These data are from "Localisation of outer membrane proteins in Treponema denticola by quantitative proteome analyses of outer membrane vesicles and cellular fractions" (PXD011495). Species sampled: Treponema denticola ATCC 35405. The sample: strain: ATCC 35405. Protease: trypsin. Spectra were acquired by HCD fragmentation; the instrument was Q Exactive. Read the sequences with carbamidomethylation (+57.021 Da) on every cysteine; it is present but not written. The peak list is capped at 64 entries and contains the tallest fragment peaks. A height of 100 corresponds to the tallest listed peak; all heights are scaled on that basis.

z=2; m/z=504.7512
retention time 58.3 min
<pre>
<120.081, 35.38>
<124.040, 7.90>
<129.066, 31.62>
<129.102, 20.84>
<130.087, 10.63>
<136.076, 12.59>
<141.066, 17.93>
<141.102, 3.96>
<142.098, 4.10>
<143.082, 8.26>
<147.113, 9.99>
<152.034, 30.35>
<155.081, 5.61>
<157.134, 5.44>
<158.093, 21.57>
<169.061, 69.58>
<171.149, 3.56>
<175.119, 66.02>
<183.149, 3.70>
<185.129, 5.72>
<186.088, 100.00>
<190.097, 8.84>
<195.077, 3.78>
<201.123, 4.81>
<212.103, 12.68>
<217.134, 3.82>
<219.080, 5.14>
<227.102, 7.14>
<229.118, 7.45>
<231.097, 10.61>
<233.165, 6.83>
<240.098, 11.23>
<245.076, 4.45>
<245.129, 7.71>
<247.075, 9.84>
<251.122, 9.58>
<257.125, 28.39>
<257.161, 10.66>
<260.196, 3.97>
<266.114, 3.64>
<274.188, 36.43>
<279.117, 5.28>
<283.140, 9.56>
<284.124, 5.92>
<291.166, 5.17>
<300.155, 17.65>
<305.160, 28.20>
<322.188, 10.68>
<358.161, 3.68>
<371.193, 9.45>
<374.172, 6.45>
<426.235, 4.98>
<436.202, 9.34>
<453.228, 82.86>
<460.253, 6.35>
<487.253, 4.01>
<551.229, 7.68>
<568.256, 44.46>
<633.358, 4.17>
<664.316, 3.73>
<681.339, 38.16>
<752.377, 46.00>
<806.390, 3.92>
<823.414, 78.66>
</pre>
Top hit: GQAALDMFR
How sure: high
Modified residues: none | Calculated mass: 1007.4859 Da | Mass error: +2.0 ppm | Intensity explained: 70% | Cleavages seen: 7 of 8 | Order taken from the database: G1-Q2
Ions assigned:
<pre>
<120.081, 35.38> "F immonium"
<124.040, 7.90> "n/a"
<129.066, 31.62> "n/a"
<129.102, 20.84> "n/a"
<130.087, 10.63> "n/a"
<136.076, 12.59> "n/a"
<141.066, 17.93> "n/a"
<141.102, 3.96> "n/a"
<142.098, 4.10> "n/a"
<143.082, 8.26> "int(AA)"
<147.113, 9.99> "n/a"
<152.034, 30.35> "n/a"
<155.081, 5.61> "n/a"
<157.134, 5.44> "int(AL-CO)"
<158.093, 21.57> "a2"
<169.061, 69.58> "b2-NH3"
<171.149, 3.56> "n/a"
<175.119, 66.02> "y1"
<183.149, 3.70> "n/a"
<185.129, 5.72> "int(AL)"
<186.088, 100.00> "b2"
<190.097, 8.84> "n/a"
<195.077, 3.78> "n/a"
<201.123, 4.81> "int(LD-CO)"
<212.103, 12.68> "n/a"
<217.134, 3.82> "n/a"
<219.080, 5.14> "int(DM-CO)"
<227.102, 7.14> "n/a"
<229.118, 7.45> "int(LD)"
<231.097, 10.61> "n/a"
<233.165, 6.83> "n/a"
<240.098, 11.23> "b3-NH3"
<245.076, 4.45> "n/a"
<245.129, 7.71> "n/a"
<247.075, 9.84> "int(DM)"
<251.122, 9.58> "int(MF-CO)"
<257.125, 28.39> "b3"
<257.161, 10.66> "n/a"
<260.196, 3.97> "n/a"
<266.114, 3.64> "n/a"
<274.188, 36.43> "n/a"
<279.117, 5.28> "int(MF)"
<283.140, 9.56> "n/a"
<284.124, 5.92> "n/a"
<291.166, 5.17> "n/a"
<300.155, 17.65> "int(ALD)"
<305.160, 28.20> "y2-NH3"
<322.188, 10.68> "y2"
<358.161, 3.68> "n/a"
<371.193, 9.45> "int(AALD)"
<374.172, 6.45> "n/a"
<426.235, 4.98> "n/a"
<436.202, 9.34> "y3-NH3"
<453.228, 82.86> "y3"
<460.253, 6.35> "n/a"
<487.253, 4.01> "n/a"
<551.229, 7.68> "y4-NH3"
<568.256, 44.46> "y4"
<633.358, 4.17> "n/a"
<664.316, 3.73> "y5-NH3"
<681.339, 38.16> "y5"
<752.377, 46.00> "y6"
<806.390, 3.92> "y7-NH3"
<823.414, 78.66> "y7"
</pre>